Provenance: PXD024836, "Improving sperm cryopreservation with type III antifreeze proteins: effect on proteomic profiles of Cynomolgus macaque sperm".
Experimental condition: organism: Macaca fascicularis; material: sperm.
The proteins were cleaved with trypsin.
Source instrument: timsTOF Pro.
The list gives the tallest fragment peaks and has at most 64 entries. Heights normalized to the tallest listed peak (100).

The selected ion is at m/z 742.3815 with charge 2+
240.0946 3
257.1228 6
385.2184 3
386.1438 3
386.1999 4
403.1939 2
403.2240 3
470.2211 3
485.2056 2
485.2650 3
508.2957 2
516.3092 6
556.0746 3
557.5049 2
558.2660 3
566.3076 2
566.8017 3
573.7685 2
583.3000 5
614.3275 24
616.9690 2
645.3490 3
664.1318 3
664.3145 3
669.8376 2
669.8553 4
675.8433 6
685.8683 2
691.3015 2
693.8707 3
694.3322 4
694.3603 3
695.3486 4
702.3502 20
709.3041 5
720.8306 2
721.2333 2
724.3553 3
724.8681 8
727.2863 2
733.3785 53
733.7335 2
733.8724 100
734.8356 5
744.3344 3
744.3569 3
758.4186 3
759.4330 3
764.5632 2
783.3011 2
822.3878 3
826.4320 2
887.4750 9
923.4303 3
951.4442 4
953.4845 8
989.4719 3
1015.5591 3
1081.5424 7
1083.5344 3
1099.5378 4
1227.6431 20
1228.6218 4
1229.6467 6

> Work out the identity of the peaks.
parent-NH3++ at 733.8724, parent-H2O++ at 733.3785, y(10)++ at 614.3275, y(10) at 1227.6431, y(7) at 887.4750, b(9) at 1081.5424, b(2) at 257.1228, y(4) at 516.3092, int PDKEL at 583.3000, b(6)-NH3 at 709.3041, b(8)-NH3 at 951.4442, y(3)-NH3 at 386.1999, b(7)-NH3 at 822.3878, int PDKE at 470.2211, y(3)-H2O at 385.2184, y(3) at 403.2240, y(5) at 645.3490, b(2)-NH3 at 240.0946, y(8) at 1015.5591, y(8)++ at 508.2957, y(11)-NH3++ at 669.8376

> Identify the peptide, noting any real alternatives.
QQPDKELEIQQK - very strong, 99%

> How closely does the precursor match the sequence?
Computed m/z 742.3912, giving -13.0 ppm error.

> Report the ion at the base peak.
The signal at m/z 733.8724 corresponds to parent-NH3++, namely the whole peptide after loss of ammonia.

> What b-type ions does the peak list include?
b2 and b9.

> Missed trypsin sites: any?
The enzyme failed to cut after K5, giving a count of 1.